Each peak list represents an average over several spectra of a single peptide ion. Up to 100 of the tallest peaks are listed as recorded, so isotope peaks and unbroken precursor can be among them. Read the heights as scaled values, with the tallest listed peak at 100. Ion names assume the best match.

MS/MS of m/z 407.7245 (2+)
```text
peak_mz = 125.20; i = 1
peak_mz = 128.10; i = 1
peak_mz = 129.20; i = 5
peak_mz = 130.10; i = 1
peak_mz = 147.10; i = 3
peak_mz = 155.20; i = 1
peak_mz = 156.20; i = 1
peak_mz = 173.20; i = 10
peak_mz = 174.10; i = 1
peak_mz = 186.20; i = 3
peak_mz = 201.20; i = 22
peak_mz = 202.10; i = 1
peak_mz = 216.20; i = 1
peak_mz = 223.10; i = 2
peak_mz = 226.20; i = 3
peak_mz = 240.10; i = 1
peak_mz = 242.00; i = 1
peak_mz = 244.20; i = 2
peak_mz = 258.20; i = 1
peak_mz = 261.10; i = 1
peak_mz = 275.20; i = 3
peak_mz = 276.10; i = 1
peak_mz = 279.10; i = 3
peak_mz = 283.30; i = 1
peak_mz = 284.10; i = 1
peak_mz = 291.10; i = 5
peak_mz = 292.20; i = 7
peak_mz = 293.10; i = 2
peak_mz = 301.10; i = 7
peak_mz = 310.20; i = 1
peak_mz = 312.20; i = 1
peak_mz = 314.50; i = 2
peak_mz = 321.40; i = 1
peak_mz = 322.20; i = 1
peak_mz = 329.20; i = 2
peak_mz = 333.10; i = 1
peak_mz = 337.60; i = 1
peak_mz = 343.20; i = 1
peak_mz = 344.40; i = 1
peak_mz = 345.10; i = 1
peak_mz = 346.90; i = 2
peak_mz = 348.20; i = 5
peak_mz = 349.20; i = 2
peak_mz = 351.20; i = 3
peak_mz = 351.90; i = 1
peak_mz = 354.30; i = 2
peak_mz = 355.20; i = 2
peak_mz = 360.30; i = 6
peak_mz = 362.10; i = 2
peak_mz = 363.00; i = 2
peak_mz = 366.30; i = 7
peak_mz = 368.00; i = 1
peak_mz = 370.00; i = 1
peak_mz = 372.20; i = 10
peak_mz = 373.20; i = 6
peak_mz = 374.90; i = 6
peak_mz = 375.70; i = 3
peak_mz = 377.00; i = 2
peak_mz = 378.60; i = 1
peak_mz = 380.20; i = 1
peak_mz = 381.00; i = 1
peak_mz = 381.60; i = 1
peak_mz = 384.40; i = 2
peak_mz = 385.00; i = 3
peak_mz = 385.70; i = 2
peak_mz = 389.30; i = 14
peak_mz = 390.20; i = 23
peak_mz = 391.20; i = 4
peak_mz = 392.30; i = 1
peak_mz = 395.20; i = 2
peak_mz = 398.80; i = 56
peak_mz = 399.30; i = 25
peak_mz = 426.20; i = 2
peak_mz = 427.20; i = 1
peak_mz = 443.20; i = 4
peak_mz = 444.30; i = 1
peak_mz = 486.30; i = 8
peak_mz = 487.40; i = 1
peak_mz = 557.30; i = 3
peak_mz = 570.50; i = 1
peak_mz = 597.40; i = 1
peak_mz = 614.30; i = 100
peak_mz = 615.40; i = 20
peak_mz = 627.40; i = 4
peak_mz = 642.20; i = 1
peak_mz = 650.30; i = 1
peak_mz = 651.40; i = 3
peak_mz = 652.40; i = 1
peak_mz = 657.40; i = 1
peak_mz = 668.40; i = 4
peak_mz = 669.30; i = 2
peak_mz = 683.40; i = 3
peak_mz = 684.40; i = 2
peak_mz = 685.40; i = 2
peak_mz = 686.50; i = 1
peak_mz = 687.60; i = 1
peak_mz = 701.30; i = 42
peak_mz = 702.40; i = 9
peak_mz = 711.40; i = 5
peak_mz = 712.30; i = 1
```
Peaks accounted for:
mz,ion
147.10,y1 +K
275.20,y2 +Q
372.20,y3 +P
486.30,y4 +N
557.30,y5 +A
614.30,y6 +G
701.30,y7 +S
351.20,y7++
201.20,b2 +IS
329.20,b4 +GA
443.20,b5 +N
668.40,b7 +PQ
355.20,y3-NH3
683.40,y7-H2O
426.20,b5-NH3
651.40,b7-NH3
173.20,a2
398.80,p-H2O++
427.20,b5-NH3 iso1
444.30,b5 iso1
487.40,y4 iso1
615.40,y6 iso1
652.40,b7-NH3 iso1
702.40,y7 iso1
First choice: ISGANPQK, probability 0.99
Modifications: none
Chemical formula: C34H59N11O12
Monoisotopic mass: 813.4345 Da
Intensity explained: 60%
Protein match: Monothiol glutaredoxin-4 (grx4, O74790)
Residues: 89-96
Taxon: Schizosaccharomyces pombe

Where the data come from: Organism(s): Schizosaccharomyces pombe. Fragmentation was carried out by CID. Low-resolution MS/MS; allow 0.5 m/z on fragment masses.